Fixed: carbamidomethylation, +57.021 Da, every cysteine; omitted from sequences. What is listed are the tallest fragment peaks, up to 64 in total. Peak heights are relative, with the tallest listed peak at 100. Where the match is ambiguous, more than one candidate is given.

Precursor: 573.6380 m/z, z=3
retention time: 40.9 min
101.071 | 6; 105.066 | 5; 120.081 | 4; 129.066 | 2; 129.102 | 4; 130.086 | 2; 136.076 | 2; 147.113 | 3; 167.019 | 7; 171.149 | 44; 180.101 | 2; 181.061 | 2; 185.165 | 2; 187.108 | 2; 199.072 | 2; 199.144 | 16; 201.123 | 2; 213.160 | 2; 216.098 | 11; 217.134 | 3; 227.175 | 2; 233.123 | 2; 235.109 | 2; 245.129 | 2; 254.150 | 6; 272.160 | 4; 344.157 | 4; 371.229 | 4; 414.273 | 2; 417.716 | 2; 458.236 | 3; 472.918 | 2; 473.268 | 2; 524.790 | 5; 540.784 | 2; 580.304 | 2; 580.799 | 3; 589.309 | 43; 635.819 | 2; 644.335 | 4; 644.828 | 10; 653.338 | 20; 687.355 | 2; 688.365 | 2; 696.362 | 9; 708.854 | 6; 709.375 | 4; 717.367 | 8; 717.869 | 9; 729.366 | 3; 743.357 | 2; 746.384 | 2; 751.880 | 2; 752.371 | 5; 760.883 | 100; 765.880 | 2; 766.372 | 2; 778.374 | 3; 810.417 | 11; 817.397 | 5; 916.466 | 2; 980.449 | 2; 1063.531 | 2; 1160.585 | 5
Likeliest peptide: VVSQQPFVGYRGPRE
Reliability: 99%
Monoisotopic mass: 1717.8900 Da
Error: +1.3 ppm
Bond coverage: 8 of 14
From protein: Long-chain fatty acid transport protein 5 (SLC27A5, Q9Y2P5)
Residues: 499-513
Stretches of unproven order: F7-V8, G9-R11, G12-E15
Peak identities:
101.071 | 6 immonium Q; 105.066 | 5 unknown; 120.081 | 4 immonium F; 129.066 | 2 unknown; 129.102 | 4 unknown; 130.086 | 2 unknown; 136.076 | 2 immonium Y; 147.113 | 3 unknown; 167.019 | 7 unknown; 171.149 | 44 a2; 180.101 | 2 unknown; 181.061 | 2 unknown; 185.165 | 2 unknown; 187.108 | 2 VS internal; 199.072 | 2 unknown; 199.144 | 16 b2; 201.123 | 2 unknown; 213.160 | 2 unknown; 216.098 | 11 SQ internal; 217.134 | 3 PF-28 internal; 227.175 | 2 unknown; 233.123 | 2 unknown; 235.109 | 2 unknown; 245.129 | 2 PF internal; 254.150 | 6 unknown; 272.160 | 4 unknown; 344.157 | 4 SQQ internal; 371.229 | 4 unknown; 414.273 | 2 unknown; 417.716 | 2 y7^2; 458.236 | 3 y4; 472.918 | 2 unknown; 473.268 | 2 unknown; 524.790 | 5 unknown; 540.784 | 2 y9^2; 580.304 | 2 y10-18^2; 580.799 | 3 y10-17^2; 589.309 | 43 y10^2; 635.819 | 2 unknown; 644.335 | 4 y11-18^2; 644.828 | 10 y11-17^2; 653.338 | 20 y11^2; 687.355 | 2 unknown; 688.365 | 2 unknown; 696.362 | 9 unknown; 708.854 | 6 y12-17^2; 709.375 | 4 unknown; 717.367 | 8 y12^2; 717.869 | 9 y12^2 isotope; 729.366 | 3 unknown; 743.357 | 2 unknown; 746.384 | 2 unknown; 751.880 | 2 y13-18^2; 752.371 | 5 y13-17^2; 760.883 | 100 y13^2; 765.880 | 2 unknown; 766.372 | 2 unknown; 778.374 | 3 unknown; 810.417 | 11 y14^2; 817.397 | 5 y7-17; 916.466 | 2 y8-17; 980.449 | 2 unknown; 1063.531 | 2 y9-17; 1160.585 | 5 y10-17

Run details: Origin (species): Homo sapiens. Fragmentation method: HCD.